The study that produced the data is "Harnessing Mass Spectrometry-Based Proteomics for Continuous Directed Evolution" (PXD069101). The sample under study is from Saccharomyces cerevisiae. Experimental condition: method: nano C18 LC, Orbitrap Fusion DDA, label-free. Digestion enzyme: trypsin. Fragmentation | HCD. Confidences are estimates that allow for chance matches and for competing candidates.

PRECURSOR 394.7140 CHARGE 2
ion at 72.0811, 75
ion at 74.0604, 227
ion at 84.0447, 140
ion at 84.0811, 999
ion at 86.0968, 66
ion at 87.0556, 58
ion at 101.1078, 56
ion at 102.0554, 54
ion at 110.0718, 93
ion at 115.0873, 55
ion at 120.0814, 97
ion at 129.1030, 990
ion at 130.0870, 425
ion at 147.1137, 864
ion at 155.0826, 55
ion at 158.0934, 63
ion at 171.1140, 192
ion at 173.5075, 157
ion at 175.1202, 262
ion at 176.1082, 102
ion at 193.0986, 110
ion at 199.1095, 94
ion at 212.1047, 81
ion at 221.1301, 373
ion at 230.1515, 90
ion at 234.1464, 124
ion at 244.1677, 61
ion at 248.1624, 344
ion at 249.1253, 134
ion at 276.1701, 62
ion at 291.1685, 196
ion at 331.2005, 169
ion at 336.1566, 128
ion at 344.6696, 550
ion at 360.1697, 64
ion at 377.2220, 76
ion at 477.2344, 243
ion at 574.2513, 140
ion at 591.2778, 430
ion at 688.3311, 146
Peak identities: [(84.0811, "immonium K-NH3"), (129.1030, "y1-H2O"), (147.1137, "y1"), (130.0870, "y1-NH3"), (331.2005, "y3"), (84.0447, "immonium E-H2O"), (234.1464, "y2"), (101.1078, "a1"), (102.0554, "immonium E")]
Sequence: KAEEPSK (85%)
Mods: none
Mass error: +7.4 ppm
Intensity explained: 44%
Cleavages seen: 3 of 6
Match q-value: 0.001
Source protein: Enhancer of translation termination 1 (ETT1, Q08421)
Protein positions: 303-309
Species: Saccharomyces cerevisiae
Observed mass: 787.413 Da
Stretches of unproven order: K1-E4